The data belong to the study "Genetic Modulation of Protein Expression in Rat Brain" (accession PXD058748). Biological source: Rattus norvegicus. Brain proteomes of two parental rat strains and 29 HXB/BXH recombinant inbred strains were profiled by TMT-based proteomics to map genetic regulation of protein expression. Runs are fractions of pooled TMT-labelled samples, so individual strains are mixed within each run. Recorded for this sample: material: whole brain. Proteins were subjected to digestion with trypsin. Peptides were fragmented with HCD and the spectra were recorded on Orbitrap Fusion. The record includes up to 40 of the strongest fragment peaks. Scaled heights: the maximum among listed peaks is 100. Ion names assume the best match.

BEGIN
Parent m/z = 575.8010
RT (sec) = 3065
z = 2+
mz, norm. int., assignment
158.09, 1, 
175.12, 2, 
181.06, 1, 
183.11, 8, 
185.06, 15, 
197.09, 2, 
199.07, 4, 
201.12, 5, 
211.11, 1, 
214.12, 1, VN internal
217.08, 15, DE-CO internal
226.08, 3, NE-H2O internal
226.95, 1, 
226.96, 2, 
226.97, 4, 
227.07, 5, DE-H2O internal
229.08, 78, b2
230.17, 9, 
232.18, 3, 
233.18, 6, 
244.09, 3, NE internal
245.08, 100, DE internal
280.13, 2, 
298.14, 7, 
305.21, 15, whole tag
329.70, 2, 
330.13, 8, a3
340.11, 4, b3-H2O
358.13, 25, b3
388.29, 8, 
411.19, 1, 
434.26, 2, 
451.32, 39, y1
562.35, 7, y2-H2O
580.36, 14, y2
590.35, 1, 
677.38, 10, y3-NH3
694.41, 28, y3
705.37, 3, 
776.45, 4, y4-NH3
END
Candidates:
1. [Acetyl]-ADEVNEK[TMTpro]	almost certain
PTMs: acetylation on the N-terminus and a TMTpro tag on K7; Elemental formula: C42[13C]7H80N10[15N]2O19; Precursor error: +3.1 ppm; Intensity explained: 80%; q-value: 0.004; Precursor neutral mass: 1149.587 Da; Residues whose order the peaks leave open: A1-D2